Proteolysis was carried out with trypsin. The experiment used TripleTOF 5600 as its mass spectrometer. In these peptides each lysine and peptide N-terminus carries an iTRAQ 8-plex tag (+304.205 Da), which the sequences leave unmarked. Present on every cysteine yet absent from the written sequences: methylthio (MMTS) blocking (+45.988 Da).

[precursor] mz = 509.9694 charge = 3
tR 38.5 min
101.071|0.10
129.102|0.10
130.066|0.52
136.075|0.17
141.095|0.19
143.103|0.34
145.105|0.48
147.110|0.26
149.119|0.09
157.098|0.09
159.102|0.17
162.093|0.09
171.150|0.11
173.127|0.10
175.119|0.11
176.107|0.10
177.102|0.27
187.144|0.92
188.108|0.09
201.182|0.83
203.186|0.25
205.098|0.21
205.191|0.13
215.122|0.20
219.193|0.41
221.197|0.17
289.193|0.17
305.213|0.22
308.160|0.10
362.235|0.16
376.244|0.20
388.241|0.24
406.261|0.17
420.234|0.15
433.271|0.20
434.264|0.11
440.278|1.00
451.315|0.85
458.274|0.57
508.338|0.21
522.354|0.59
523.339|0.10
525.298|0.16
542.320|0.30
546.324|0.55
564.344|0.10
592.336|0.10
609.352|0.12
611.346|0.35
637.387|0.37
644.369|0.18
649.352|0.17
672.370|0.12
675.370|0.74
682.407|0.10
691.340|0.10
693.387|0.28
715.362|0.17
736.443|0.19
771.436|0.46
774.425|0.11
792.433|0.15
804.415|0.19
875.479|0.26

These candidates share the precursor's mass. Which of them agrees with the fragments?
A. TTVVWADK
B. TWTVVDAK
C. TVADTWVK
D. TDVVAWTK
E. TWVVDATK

TWTVVDAK, option B. Count of matched b and y ions: 3 for A, 7 for B, 3 for C, 2 for D and 3 for E.

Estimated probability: 99%
Assignments:
- 305.213: intact tag
- 406.261: b1
- 451.315: y1
- 522.354: y2
- 564.344: a2
- 592.336: b2
- 637.387: y3
- 675.370: b3-H2O
- 693.387: b3
- 736.443: y4